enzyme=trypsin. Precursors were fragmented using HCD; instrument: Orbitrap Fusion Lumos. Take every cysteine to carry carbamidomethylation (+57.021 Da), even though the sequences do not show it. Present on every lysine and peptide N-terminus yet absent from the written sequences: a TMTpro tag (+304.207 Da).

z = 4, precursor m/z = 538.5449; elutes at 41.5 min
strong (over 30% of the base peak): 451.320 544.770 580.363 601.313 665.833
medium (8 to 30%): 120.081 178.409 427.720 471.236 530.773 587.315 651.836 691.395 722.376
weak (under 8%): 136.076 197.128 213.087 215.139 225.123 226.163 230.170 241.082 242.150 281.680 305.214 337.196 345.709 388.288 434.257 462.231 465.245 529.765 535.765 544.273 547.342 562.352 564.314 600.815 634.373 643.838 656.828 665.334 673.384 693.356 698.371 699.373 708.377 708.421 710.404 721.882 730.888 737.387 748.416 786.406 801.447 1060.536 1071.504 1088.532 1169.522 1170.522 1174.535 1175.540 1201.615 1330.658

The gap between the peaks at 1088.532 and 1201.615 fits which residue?
Taking the difference yields 113.083, in agreement with leucine or isoleucine (L/I), residue mass 113.084.

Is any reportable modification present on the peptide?
The answer is no.

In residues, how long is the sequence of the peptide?
12 amino acid residues.

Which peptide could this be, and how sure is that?
DRYDSFIELQEK (99%)

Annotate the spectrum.
b8^2+ (665.833), b6^2+ (544.770), y2 (580.363), b7^2+ (601.313), y1 (451.320), y3-NH3 (691.395), b9^2+ (722.376), immonium F (120.081), b4^2+ (427.720), b5^2+ (471.236), y3-H2O^2+ (345.709), y2-H2O (562.352), b8 (1330.658), b6 (1088.532), y2-H2O^2+ (281.680), y3 (708.421), tag ion (305.214), immonium Y (136.076), b6-H2O^2+ (535.765), int(LQ) (242.150), b10^2+ (786.406), b6-NH3 (1071.504), y1^2+ (226.163), b7 (1201.615), b5-H2O^2+ (462.231), b8-H2O^2+ (656.828), a6 (1060.536), y9-NH3^2+ (698.371)